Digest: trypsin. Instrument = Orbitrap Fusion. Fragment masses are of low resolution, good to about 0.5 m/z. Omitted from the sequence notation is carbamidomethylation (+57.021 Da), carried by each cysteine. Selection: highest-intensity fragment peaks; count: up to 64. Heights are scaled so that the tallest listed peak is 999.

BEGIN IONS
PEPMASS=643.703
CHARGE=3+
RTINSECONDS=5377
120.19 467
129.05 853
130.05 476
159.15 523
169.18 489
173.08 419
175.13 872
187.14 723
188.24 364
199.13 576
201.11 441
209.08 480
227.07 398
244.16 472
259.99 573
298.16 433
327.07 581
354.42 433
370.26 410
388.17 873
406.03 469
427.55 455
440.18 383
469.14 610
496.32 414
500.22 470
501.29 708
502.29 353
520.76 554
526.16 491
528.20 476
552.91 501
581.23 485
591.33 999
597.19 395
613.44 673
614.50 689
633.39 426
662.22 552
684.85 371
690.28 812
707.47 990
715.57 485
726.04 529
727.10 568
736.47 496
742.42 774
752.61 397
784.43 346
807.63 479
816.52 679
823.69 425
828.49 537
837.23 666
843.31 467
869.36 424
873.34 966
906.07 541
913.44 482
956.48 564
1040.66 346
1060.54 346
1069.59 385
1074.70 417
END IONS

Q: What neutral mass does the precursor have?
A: 1928.087 Da. Working: subtract the proton mass 1.00728 from the m/z, then multiply by 3.

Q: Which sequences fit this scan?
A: KLWGQEIGQFQLIQLK, 0.99

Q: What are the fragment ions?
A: 120.19 [imm F] | 159.15 [imm W] | 259.99 [y2] | 388.17 [y3] | 501.29 [y4] | 520.76 [b9^2] | 613.44 [b5] | 614.50 [y5] | 742.42 [y6 or b6] | 1074.70 [y9]

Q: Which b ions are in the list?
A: b5 and b9.